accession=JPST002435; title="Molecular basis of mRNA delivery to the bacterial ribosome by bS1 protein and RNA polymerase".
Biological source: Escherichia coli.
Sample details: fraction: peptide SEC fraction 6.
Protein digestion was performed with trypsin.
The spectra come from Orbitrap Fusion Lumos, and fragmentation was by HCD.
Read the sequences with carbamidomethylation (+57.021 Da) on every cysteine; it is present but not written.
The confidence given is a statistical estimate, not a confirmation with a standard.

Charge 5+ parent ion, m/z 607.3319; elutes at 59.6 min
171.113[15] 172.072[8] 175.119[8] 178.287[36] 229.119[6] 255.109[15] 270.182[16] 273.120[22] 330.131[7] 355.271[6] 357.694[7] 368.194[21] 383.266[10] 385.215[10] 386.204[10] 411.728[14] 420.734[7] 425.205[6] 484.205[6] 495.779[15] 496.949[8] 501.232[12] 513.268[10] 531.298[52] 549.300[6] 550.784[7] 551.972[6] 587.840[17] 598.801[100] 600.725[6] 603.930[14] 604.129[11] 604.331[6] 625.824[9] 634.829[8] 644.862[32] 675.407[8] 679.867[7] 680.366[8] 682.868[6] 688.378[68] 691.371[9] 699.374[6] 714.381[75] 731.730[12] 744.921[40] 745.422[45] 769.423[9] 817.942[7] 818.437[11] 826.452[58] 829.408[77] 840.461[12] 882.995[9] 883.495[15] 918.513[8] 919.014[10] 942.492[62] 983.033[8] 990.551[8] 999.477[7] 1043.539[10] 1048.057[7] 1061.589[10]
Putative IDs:
1. VAVIGGGNTAVEEALYLSNIASEVHLIHR - 0.99
Calculated monoisotopic mass: 3031.6091 Da
Matched intensity: 54%
Backbone bonds with an ion: 17 of 28
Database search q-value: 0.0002
Protein's organism: Escherichia coli
Neutral mass: 3031.623 Da
Residues the ladder does not order: V1-A2, G5-T9, V11-E12, S22-V24, H25-H28
Interpreted peaks:
ion	m/z
y1	175.119
y5	675.407
y8	990.551
y8++	495.779
y9	1061.589
y9++	531.298
y10++	587.840
y11++	644.862
y12++	688.378
y13++	744.921
y13+++	496.949
y14++	826.452
y15++	882.995
y16++	918.513
y17++	983.033
y19+++	731.730
b2	171.113
b3	270.182
b4	383.266
b9	769.423
b10	840.461
y12-NH3++	679.867
y14-NH3++	817.942
a4	355.271
precursor-NH3^5	603.930
internal GGG	172.072
internal GNT-H2O	255.109
internal GNT	273.120
internal EEA	330.131
internal NTAV	386.204
precursor-NH3^5 isotope	604.129
precursor-NH3^5 2nd isotope	604.331
y12-NH3++ isotope	680.366
y13++ isotope	745.422
y14-NH3++ isotope	818.437
y15++ isotope	883.495
y16++ isotope	919.014